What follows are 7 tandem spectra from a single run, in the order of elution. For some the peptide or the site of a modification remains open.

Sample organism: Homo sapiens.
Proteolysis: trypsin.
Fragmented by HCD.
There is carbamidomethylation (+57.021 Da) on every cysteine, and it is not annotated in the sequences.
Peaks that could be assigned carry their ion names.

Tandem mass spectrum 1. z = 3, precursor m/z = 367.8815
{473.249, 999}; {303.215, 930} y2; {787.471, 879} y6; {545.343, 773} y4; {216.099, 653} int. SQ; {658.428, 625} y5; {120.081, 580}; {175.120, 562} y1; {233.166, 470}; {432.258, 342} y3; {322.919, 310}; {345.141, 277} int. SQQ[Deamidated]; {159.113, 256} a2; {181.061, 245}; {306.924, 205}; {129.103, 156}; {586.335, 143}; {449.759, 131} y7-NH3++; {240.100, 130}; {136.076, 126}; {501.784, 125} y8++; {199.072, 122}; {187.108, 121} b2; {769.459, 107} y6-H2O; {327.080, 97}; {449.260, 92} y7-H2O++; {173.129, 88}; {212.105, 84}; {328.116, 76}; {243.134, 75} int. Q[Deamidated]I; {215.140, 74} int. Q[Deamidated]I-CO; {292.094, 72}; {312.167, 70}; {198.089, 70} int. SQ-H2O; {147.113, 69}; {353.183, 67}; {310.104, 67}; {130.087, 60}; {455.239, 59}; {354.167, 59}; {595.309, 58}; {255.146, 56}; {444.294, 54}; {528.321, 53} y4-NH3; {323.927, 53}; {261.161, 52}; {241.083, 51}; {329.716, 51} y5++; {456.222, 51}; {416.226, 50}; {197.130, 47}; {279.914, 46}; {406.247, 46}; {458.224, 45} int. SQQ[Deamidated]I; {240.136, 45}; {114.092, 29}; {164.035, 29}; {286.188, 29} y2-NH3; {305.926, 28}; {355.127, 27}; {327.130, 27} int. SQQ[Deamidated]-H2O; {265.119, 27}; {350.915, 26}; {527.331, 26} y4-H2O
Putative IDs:
1) VSQQ[Deamidated]ILEKR: 0.95
Precursor error: +3.4 ppm; Bonds covered: 8 of 8

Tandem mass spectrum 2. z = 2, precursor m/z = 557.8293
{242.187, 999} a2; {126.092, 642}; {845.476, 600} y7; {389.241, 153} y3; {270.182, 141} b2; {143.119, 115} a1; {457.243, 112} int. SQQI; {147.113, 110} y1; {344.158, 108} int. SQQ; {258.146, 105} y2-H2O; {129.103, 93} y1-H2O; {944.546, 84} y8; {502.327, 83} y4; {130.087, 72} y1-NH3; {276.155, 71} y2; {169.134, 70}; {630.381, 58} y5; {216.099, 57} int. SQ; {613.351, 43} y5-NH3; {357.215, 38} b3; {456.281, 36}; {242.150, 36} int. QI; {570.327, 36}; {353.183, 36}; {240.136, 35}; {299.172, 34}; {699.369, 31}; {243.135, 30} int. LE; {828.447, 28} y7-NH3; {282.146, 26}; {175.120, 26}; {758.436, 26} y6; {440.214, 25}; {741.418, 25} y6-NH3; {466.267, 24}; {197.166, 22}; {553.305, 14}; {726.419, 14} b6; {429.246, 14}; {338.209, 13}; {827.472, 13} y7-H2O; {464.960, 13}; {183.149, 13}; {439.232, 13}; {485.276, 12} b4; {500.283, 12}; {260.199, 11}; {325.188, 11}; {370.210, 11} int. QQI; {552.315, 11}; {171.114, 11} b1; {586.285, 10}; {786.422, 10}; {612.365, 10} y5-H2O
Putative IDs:
1) [Acetyl]-KVSQQILEK: 0.98
Precursor error: +4.2 ppm; Bonds covered: 8 of 8

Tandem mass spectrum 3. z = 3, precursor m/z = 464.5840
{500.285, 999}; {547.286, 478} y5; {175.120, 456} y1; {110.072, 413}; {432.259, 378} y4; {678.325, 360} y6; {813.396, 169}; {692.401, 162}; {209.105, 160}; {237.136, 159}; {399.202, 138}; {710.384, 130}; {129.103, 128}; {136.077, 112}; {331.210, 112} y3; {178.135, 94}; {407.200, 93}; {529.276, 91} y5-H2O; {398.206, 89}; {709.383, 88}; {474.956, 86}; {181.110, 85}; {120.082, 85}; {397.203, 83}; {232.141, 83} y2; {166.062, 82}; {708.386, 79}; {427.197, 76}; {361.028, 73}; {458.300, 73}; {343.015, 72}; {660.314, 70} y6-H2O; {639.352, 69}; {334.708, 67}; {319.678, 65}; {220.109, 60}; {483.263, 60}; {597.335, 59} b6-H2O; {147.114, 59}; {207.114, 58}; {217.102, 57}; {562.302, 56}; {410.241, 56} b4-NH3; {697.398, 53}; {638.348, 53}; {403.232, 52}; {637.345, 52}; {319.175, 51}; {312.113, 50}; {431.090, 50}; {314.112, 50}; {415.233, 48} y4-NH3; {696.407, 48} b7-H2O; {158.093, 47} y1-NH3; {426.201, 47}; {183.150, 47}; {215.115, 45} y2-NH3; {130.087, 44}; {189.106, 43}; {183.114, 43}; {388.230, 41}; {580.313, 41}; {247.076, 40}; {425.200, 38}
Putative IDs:
1) QAKVSTVMDTVGR: 0.99
Precursor error: +4.5 ppm; Bonds covered: 6 of 12

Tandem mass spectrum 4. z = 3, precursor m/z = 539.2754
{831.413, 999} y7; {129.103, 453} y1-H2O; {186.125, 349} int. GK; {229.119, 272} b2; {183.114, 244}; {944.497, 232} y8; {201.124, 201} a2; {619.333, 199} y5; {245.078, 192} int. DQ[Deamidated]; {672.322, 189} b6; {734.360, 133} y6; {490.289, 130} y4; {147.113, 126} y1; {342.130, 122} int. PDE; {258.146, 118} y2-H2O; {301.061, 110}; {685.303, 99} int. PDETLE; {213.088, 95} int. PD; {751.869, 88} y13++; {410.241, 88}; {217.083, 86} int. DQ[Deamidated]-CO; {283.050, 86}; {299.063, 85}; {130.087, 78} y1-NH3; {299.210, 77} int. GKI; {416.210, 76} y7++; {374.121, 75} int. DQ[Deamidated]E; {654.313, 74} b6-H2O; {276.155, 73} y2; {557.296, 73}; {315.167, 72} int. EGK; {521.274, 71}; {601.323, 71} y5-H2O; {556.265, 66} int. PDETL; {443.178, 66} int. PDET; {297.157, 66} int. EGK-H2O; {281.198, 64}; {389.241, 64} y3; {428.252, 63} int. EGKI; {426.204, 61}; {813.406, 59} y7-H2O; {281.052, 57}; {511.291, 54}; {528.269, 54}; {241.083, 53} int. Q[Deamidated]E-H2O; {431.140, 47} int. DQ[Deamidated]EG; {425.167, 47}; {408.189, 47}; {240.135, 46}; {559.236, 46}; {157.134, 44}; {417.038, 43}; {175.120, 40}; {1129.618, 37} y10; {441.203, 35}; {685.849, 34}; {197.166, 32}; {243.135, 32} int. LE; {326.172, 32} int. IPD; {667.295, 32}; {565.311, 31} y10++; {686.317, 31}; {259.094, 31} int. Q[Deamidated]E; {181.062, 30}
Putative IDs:
1) IDQ[Deamidated]EGKIPDETLEK: 0.99
Precursor error: +3.4 ppm; Bonds covered: 11 of 13

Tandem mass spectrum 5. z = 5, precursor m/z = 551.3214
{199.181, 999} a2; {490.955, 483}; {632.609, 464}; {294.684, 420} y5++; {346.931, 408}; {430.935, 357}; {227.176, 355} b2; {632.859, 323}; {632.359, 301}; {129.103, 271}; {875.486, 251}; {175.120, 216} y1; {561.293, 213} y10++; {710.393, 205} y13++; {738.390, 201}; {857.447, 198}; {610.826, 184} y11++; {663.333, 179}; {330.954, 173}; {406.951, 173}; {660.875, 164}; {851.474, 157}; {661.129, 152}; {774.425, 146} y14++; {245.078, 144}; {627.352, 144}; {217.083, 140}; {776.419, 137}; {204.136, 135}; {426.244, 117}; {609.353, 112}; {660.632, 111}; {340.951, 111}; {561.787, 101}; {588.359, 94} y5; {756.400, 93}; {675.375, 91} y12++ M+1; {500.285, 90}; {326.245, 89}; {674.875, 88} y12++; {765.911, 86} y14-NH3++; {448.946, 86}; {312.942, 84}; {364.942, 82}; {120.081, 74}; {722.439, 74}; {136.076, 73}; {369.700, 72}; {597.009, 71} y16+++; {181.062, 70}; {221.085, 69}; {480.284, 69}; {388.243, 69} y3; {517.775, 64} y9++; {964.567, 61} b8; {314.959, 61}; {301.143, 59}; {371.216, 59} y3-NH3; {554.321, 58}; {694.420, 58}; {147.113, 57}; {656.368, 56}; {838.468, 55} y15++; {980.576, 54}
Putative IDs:
1) ILTTRIHELKQAKVSTVMDTVGRR: 0.99
Precursor error: +6.0 ppm; Bonds covered: 12 of 23

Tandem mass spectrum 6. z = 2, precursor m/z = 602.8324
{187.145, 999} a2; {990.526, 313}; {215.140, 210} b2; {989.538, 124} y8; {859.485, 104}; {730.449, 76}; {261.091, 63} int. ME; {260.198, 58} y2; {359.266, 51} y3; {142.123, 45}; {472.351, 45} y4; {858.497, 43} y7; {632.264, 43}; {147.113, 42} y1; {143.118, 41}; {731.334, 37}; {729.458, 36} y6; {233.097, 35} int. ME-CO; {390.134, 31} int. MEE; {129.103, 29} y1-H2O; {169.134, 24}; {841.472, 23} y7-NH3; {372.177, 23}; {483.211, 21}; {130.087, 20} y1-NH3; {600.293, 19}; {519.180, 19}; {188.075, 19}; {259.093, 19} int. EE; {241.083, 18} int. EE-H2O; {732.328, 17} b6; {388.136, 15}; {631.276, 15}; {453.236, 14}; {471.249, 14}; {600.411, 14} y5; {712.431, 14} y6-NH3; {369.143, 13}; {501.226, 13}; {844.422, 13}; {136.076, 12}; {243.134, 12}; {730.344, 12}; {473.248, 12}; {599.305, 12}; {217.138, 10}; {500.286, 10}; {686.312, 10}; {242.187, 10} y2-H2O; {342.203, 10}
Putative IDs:
1) TIMEEQLVLK at M+1: 0.50
2) TIMEEQ[Deamidated]LVLK: 0.40
The 1 Da shift has two readings: isotope or deamidation.

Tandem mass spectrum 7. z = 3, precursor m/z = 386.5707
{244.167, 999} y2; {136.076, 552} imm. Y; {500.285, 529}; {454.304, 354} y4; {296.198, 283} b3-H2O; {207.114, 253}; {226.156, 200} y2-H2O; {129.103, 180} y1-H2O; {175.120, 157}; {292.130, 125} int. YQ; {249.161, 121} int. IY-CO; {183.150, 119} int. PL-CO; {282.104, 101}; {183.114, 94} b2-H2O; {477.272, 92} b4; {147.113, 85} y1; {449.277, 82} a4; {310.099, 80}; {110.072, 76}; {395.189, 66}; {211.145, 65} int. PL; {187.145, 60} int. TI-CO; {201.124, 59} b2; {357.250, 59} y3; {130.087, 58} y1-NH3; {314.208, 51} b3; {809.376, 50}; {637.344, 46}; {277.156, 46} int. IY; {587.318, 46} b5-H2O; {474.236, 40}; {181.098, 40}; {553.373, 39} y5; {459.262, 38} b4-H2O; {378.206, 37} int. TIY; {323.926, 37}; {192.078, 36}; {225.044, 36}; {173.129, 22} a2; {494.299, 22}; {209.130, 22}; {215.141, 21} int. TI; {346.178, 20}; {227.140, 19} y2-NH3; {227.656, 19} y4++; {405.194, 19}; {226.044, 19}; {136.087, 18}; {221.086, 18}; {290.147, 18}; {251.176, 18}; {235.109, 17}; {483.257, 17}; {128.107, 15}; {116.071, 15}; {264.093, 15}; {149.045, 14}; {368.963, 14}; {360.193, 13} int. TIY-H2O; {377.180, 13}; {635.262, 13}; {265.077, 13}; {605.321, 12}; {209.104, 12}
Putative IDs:
1) VTIYQVPLPK: 0.99
Precursor error: +4.0 ppm; Bonds covered: 8 of 9